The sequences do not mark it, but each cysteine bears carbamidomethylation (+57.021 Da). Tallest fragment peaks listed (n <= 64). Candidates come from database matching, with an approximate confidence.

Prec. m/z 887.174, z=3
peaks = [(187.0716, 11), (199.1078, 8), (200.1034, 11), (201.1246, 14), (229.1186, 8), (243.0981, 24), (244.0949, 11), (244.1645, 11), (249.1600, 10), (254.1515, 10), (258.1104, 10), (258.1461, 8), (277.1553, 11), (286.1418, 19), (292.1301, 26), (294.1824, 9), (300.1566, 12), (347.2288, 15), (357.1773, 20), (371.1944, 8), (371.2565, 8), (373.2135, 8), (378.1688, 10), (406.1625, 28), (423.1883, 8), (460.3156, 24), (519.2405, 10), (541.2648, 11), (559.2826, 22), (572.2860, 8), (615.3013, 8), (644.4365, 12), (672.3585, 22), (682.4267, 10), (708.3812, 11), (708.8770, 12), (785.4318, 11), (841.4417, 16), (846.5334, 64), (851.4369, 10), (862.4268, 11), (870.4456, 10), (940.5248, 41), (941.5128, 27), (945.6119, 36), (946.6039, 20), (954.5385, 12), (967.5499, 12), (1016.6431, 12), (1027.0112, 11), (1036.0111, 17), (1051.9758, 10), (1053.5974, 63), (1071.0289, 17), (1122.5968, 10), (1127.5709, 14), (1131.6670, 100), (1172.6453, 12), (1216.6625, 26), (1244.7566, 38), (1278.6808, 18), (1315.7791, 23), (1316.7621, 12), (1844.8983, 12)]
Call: VKLDQAGEVLYQALN[Deamidated]AVTTAILTVK
Confidence: 99%
Modifications: deamidation on N15
Formula: C120H203N29O38
Matched intensity: 59%
Cleavages seen: 13 of 24
Stretches of unproven order: V1-E8, A20-I21, T23-K25
Interpreted peaks: 347.2288 is y3; 460.3156 is y4; 644.4365 is y6; 846.5334 is y8; 945.6119 is y9; 1016.6431 is y10; 1131.6670 is y11; 1244.7566 is y12; 1315.7791 is y13; 841.4417 is b8; 940.5248 is b9; 1053.5974 is b10; 1216.6625 is b11; 708.3812 is b13++; 187.0716 is int GE; 200.1034 is int QA; 201.1246 is int VT; 229.1186 is int LD; 244.0949 is int DQ; 249.1600 is int LY-CO; 258.1104 is int AGE; 277.1553 is int LY; 286.1418 is int GEV; 292.1301 is int YQ; 300.1566 is int ALN[Deamidated]; 357.1773 is int LDQ; 371.1944 is int ALN[Deamidated]A; 708.8770 is b13++ M+1

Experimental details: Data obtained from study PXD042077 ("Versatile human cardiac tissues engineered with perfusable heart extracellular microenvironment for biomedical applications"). The specimen is from Sus scrofa domesticus. Sample conditions: material: decellularized heart extracellular matrix hydrogel. For digestion, trypsin was used. Acquired on Q Exactive HF with HCD.